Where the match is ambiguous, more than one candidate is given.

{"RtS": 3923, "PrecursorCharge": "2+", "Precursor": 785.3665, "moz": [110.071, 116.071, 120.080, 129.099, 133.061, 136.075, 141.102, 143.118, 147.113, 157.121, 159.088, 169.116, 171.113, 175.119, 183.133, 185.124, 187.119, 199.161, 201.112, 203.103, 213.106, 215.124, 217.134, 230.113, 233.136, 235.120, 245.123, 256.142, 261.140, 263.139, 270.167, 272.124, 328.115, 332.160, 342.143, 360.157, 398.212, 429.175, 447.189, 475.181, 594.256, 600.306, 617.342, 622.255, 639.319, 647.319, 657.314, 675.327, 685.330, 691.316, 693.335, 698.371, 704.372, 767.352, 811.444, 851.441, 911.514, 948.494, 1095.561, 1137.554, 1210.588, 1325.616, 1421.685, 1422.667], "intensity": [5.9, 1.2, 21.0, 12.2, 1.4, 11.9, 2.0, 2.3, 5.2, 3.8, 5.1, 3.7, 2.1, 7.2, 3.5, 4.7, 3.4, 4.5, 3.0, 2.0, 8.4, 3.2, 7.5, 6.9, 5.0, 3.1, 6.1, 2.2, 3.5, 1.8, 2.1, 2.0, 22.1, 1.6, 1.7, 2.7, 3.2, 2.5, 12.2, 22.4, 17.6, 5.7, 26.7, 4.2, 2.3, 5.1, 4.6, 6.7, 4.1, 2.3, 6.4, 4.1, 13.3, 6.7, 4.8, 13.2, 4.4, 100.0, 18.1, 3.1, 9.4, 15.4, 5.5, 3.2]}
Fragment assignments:
  175.119 y1
  617.342 y5
  704.372 y6
  851.441 y7
  948.494 y8
  1095.561 y9
  1210.588 y10
  1325.616 y11
  1422.667 y12
  360.157 b3
  475.181 b4
  622.255 b5
  342.143 b3-H2O
  217.134 a2
  332.160 a3
  447.189 a4
  594.256 a5
  328.115 PDD internal
  120.080 Imm-F
Candidate sequences:
  FPDDFPFSPPTFR (0.90)
Mods: none
Chemical formula: C77H100N16O20
Monoisotopic mass: 1568.7300 Da
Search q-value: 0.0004
Neutral mass: 1568.718 Da
Residues the ladder does not order: P9-F12

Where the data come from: Proteolytic enzyme: trypsin.